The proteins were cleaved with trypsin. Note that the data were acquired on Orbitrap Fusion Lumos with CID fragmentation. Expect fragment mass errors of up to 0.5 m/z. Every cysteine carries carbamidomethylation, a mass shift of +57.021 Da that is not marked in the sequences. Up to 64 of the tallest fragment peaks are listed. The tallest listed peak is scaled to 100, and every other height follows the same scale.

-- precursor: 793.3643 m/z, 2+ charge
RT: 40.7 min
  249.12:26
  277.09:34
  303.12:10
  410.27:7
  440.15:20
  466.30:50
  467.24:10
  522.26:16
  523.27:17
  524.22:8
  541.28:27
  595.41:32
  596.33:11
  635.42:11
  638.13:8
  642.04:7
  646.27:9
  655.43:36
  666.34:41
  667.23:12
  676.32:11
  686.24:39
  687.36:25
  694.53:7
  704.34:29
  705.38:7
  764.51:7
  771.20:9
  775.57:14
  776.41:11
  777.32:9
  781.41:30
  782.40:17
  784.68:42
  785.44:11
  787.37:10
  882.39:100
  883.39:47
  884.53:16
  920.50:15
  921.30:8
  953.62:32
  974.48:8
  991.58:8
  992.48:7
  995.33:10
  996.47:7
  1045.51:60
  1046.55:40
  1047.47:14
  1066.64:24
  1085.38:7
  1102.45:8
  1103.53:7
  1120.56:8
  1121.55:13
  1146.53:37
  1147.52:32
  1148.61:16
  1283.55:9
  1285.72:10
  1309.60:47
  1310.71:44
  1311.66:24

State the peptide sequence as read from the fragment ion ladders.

A precursor at m/z 793.3643 with charge 2+ means a neutral mass of 1584.714 Da.

y ions read from the C-terminal end; the starting point is water plus a proton (19.018):
y2 303.12: +284.10 = possibly F + H, or H + M(+15.99), or K/Q + R (order not shown)
y3 466.30: +163.18 = Y
y4 595.41: +129.11 = E
y5 666.34: +70.93 = A
y6 781.41: +115.07 = D
y7 882.39: +100.98 = T
y8 1045.51: +163.12 = Y
y9 1146.53: +101.02 = T
y10 1309.60: +163.07 = Y
Taking the last y ion from MH+ leaves 276.12 = possibly E + F, or E + M(+15.99), or L/I + Y (order not shown)

Here is the b series, read from the N-terminus and starting from a proton (1.007):
b2 277.09: +276.08 = possibly E + F, or E + M(+15.99), or L/I + Y (order not shown)
b3 440.15: +163.06 = Y
b4 541.28: +101.13 = T
b5 704.34: +163.06 = Y
b7 920.50: +216.16 = possibly D + T, or E + S (order not shown)
b8 991.58: +71.08 = A
b9 1120.56: +128.98 = E
b10 1283.55: +162.99 = Y
The last b ion falls 284.16 short of MH+ minus water, which corresponds to possibly F + H, or H + M(+15.99), or K/Q + R (order not shown)

Together the steps give [276.08]YTYTDAEY[284.10], with each open stretch written as its mass.

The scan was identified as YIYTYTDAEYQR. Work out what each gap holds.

The gap of 276.08 is YI, calculated 276.147.
The gap of 284.10 is QR, calculated 284.160.
The peptide's calculated mass is 1584.710 Da.

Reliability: 0.99
What each peak is: {"y2": 303.12, "y3": 466.30, "y4": 595.41, "y5": 666.34, "y6": 781.41, "y7": 882.39, "y8": 1045.51, "y9": 1146.53, "y10": 1309.60, "y10^2+": 655.43, "b2": 277.09, "b3": 440.15, "b4": 541.28, "b5": 704.34, "b7": 920.50, "b8": 991.58, "b9": 1120.56, "b10": 1283.55, "y10-H2O^2+": 646.27, "b4-H2O": 523.27, "b6-H2O": 787.37, "b8-NH3": 974.48, "b9-H2O": 1102.45, "a2": 249.12, "a5": 676.32, "precursor-H2O^2+": 784.68, "y3 isotope": 467.24, "y4 isotope": 596.33, "y5 isotope": 667.23, "b5 isotope": 705.38, "y6 isotope": 782.40, "y7 isotope": 883.39, "b7 isotope": 921.30, "y8 isotope": 1046.55, "y9 isotope": 1147.52, "y10 isotope": 1310.71}